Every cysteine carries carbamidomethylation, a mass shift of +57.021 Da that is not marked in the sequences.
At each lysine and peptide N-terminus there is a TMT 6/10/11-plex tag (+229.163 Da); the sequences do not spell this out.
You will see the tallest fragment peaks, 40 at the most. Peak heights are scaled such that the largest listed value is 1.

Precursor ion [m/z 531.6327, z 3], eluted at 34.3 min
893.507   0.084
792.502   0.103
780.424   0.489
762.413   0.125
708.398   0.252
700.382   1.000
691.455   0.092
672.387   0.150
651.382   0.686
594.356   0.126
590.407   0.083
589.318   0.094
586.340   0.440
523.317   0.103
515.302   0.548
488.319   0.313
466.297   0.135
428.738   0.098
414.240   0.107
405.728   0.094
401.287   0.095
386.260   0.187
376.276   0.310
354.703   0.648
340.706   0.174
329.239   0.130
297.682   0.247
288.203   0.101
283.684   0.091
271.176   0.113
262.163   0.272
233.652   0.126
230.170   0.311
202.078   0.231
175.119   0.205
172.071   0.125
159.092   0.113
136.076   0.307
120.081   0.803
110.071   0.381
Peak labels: 175.119 (y_1+ +R), 288.203 (y_2+ +I), 401.287 (y_3+ +I), 488.319 (y_4+ +S), 651.382 (y_5+ +Y), 780.424 (y_6+ +E), 893.507 (y_7+ +I), 386.260 (b_2+ +GV), 515.302 (b_3+ +E), 586.340 (b_4+ +A), 700.382 (b_5+ +N), 271.176 (y_2-NH3+), 762.413 (y_6-H2O+), 672.387 (a_5+), 136.076 (immonium Y), 230.170 (intact tag)
Best hit: GVEANIEYSIIR (very high)
Modifications: only the fixed ones | Elemental formula: C68[13C]4H118N17[15N]O22 | Calculated mass: 1591.8773 Da | Residues whose order the peaks leave open: G1-V2

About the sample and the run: The origin of the sample is Chryseobacterium sp. P567. Sample conditions: strain: WX1; material: cells; time: 24 h; medium: doxycycline degradation medium. The protease used was trypsin. Acquisition: HCD on Orbitrap Exploris 480.